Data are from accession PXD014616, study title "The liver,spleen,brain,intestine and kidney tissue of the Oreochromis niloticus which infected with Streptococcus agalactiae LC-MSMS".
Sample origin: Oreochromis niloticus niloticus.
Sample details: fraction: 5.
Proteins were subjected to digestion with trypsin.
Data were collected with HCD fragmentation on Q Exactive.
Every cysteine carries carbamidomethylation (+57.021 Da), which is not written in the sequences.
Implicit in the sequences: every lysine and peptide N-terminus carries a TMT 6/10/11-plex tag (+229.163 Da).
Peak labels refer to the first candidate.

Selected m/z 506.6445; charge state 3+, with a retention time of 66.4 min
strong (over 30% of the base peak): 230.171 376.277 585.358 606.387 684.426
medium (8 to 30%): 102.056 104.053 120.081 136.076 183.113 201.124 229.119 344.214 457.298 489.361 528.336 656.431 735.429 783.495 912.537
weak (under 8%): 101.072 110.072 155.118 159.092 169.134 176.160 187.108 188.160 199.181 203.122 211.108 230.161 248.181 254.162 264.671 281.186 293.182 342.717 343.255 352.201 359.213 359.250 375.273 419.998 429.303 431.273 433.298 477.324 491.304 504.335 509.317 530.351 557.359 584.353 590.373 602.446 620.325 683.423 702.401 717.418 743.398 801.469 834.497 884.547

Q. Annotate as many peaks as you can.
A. 376.277 [y1 +K], 254.162 [y2²⁺ +M], 606.387 [y3 +V], 735.429 [y4 +E], 834.497 [y5 +V], 344.214 [b1 +N], 457.298 [b2 +I], 528.336 [b3 +A], 585.358 [b4 +G], 684.426 [b5 +V], 783.495 [b6 +V], 912.537 [b7 +E], 359.250 [y1-NH3], 717.418 [y4-H2O], 359.213 [y4-H2O²⁺], 429.303 [a2], 557.359 [a4], 656.431 [a5], 884.547 [a7], 201.124 [internal VE-CO], 211.108 [internal VE-H2O], 229.119 [internal VE], 102.056 [E immonium], 104.053 [M immonium], 230.171 [intact tag]

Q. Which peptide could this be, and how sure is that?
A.
* NIAGVVEVMK (0.99)

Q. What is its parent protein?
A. Leucine rich pentatricopeptide repeat containing (LRPPRC, I3IX21), residues 517 to 526.

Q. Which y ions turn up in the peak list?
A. y1, y2, y3, y4 and y5.